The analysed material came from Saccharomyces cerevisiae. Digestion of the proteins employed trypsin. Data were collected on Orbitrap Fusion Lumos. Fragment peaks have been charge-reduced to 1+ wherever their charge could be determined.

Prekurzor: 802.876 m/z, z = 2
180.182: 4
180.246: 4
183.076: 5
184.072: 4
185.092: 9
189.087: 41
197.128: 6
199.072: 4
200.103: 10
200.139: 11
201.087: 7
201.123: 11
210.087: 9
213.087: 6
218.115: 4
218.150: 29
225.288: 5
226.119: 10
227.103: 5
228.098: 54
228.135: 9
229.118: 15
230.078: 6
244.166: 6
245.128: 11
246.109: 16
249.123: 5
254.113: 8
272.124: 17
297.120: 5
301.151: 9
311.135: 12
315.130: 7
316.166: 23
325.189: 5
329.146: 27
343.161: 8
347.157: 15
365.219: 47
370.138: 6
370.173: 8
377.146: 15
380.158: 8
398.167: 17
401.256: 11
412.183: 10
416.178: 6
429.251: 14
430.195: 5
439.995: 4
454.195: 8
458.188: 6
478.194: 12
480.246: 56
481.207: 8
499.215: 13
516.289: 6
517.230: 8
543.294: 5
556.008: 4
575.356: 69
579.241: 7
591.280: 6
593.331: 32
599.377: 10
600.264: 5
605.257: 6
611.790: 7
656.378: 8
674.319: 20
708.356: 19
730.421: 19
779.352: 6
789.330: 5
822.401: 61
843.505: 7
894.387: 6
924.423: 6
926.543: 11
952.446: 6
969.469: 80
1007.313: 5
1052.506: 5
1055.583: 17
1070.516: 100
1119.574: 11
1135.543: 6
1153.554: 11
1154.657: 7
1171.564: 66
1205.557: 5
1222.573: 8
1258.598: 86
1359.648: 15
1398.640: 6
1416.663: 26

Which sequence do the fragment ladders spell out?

The neutral mass of the precursor (m/z 802.876, 2+) is 1603.737 Da.

From the C-terminus, the y series, with water plus one proton (19.018) as its origin:
y2 218.150: +199.132 = a gap (could be A + K, in either order)
y3 365.219: +147.069 = F
y4 480.246: +115.027 = D
y5 593.331: +113.085 = L/I
y6 708.356: +115.025 = D
y7 822.401: +114.045 = N
y8 969.469: +147.068 = F
y9 1070.516: +101.047 = T
y10 1171.564: +101.048 = T
y11 1258.598: +87.034 = S
y12 1359.648: +101.050 = T
y13 1416.663: +57.015 = G
Difference between MH+ and the last y ion: 188.08 = a gap (could be G + M, or S + T, in either order)

We read the b series from the N-terminus, starting from a proton (1.007):
b2 189.087: +188.080 = a gap (could be G + M, or S + T, in either order)
b3 246.109: +57.022 = G
b4 347.157: +101.048 = T

The steps fix <188.080>GTSTTFNDLDF<199.132>, where a mass stands for residues that they leave open. I and L are not distinguished.

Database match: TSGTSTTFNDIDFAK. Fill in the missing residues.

Gap 188.080 -> TS (188.080)
Gap 199.132 -> AK (199.132)
Total: 1603.737 Da calculated, 1603.737 Da from the precursor.

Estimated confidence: 99%
Ions assigned: 189.087 = b(2), 200.139 = y(2)-H2O, 201.123 = y(2)-NH3, 218.115 = a(3), 218.150 = y(2), 228.098 = b(3)-H2O, 229.118 = int(DI), 230.078 = int(ND), 246.109 = b(3), 249.123 = int(TF), 329.146 = b(4)-H2O, 343.161 = int(NDI), 347.157 = b(4), 365.219 = y(3), 377.146 = int(FND), 416.178 = b(5)-H2O, 458.188 = int(NDID), 478.194 = int(TFND), 480.246 = y(4), 517.230 = b(6)-H2O, 593.331 = y(5), 708.356 = y(6), 822.401 = y(7), 952.446 = y(8)-NH3, 969.469 = y(8), 1052.506 = y(9)-H2O, 1070.516 = y(9), 1153.554 = y(10)-H2O, 1171.564 = y(10), 1258.598 = y(11), 1359.648 = y(12), 1416.663 = y(13)